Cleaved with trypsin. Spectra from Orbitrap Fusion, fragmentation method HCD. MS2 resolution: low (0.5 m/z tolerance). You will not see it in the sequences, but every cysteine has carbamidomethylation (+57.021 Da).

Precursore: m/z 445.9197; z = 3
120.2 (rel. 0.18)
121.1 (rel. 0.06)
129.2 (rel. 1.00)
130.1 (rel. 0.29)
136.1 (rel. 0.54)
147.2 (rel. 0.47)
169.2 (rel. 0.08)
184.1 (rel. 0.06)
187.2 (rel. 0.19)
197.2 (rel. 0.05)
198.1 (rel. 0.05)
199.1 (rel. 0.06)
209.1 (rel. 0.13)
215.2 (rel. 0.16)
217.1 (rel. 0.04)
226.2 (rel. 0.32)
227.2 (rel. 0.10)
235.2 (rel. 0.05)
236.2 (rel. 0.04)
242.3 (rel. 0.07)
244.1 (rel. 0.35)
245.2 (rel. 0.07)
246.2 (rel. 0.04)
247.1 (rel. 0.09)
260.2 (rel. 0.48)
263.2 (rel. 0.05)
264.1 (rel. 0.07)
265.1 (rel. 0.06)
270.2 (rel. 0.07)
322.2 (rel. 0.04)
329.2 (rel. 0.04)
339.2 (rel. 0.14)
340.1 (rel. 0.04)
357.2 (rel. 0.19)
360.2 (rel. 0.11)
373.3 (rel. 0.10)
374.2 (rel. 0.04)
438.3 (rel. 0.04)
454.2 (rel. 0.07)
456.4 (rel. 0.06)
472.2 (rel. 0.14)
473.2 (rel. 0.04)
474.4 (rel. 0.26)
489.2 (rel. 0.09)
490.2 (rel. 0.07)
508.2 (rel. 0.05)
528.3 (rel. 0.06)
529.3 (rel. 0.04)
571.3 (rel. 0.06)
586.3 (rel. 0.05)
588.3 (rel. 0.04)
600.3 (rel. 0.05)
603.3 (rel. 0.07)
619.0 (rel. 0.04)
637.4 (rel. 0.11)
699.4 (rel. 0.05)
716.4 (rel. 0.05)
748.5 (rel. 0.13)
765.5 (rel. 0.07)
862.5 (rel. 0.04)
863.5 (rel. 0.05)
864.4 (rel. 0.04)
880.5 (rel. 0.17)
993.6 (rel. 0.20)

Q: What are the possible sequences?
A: VDKLDQYTILK 0.99

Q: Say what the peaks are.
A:
ion	m/z
y1-H2O	129.2
Imm-Y	136.1
y1	147.2
a2 or y3^2	187.2
b2-H2O	197.2
b2	215.2
y2-H2O	242.3
y2	260.2
y3	373.3
b4-H2O	438.3
y4	474.4
b5	571.3
y10^2	619.0
y5	637.4
b6	699.4
y6-NH3	748.5
y6	765.5
b7	862.5
y7-NH3	863.5
y7	880.5
y8	993.6

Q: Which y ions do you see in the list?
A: y1, y2, y3, y4, y5, y6, y7, y8 and y10.

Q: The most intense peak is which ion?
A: m/z: 129.2 | Ion: y1-H2O | Description: the last residue (K), charge 1+ after loss of water